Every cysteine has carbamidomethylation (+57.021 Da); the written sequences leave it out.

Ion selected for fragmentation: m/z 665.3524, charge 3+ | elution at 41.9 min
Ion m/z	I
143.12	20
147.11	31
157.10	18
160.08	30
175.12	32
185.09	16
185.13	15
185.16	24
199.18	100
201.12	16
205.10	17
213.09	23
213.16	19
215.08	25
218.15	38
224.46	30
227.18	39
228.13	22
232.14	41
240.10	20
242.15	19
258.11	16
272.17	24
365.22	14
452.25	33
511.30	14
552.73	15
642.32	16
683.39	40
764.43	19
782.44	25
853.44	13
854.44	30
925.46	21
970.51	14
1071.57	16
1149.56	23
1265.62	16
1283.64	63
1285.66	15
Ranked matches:
1) LLAGVEQPDTGMVTAGHGLK, 90%
Monoisotopic mass: 1993.0303 Da
Matched intensity: 41%
Cleavages seen: 8 of 19
Fragment ions: 147.11 = y_1; 199.18 = a_2; 227.18 = b_2; 228.13 = internal AGV; 242.15 = internal LAG; 511.30 = y_5; 642.32 = y_13 2+; 683.39 = y_7; 782.44 = y_8; 970.51 = y_10; 1071.57 = y_11; 1265.62 = y_13-H2O; 1283.64 = y_13

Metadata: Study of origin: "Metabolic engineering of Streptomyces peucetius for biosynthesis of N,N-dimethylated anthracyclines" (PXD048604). Origin (species): Streptomyces peucetius subsp. caesius. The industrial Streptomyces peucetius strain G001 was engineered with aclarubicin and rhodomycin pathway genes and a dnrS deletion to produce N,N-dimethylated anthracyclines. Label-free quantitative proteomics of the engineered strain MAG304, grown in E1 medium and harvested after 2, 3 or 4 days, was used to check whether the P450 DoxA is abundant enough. Proteins were digested with trypsin. MS2 spectra: HCD, acquired on Q Exactive HF.